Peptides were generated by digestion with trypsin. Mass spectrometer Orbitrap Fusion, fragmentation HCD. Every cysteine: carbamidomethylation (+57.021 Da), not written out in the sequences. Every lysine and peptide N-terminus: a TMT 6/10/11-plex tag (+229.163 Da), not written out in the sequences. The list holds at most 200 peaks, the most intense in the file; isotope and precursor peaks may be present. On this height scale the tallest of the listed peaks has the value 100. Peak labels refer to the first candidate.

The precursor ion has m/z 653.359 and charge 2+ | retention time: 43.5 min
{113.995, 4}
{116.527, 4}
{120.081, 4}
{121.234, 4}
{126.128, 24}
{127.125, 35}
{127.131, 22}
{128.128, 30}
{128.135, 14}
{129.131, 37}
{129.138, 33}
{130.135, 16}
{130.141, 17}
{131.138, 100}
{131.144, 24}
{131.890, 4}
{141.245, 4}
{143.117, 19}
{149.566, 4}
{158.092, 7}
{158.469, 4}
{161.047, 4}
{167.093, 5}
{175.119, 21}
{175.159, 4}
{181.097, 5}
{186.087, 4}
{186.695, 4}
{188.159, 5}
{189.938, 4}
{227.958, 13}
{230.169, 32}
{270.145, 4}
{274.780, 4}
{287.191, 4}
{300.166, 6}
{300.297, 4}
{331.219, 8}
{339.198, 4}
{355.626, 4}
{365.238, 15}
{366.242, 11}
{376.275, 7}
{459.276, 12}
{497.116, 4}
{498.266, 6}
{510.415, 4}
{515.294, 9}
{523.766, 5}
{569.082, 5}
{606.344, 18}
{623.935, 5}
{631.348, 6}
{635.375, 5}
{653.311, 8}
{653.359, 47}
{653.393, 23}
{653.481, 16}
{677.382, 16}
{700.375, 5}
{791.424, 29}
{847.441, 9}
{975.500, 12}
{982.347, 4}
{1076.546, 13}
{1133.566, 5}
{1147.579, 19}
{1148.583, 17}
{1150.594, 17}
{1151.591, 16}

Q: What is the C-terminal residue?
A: Arginine, i.e. R.

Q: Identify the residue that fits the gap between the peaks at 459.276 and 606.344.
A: Taking the difference yields 147.068, in agreement with phenylalanine (F), residue mass 147.068.

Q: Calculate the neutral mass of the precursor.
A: With 1.00728 as the proton mass, (m/z − 1.00728) × 2 = 1304.703 Da.

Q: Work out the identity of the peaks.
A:
175.12,y1 +R
515.29,y5
700.38,y7 +AN
847.44,y8 +F
975.50,y9 +Q
331.22,b1 +T
459.28,b2 +Q
606.34,b3 +F
677.38,b4 +A
791.42,b5 +N
158.09,y1-17
300.17,y3-17
498.27,y5-17
653.36,precursor^2
270.15,PTA internal
120.08,imm. F
230.17,cleaved tag
126.13,reporter
127.13,reporter
127.13,reporter
128.13,reporter
128.14,reporter
129.13,reporter
129.14,reporter
130.14,reporter
130.14,reporter
131.14,reporter
131.14,reporter

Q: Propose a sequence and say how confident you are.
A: TQFANPTAAR
Posterior probability: 99%

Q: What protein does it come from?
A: Myosin heavy chain-like, isoform B (Mhcl, Q8INC3), residues 844 to 853 (other genes whose proteins hold it: 1).

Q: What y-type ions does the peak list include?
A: y1, y5, y7, y8 and y9.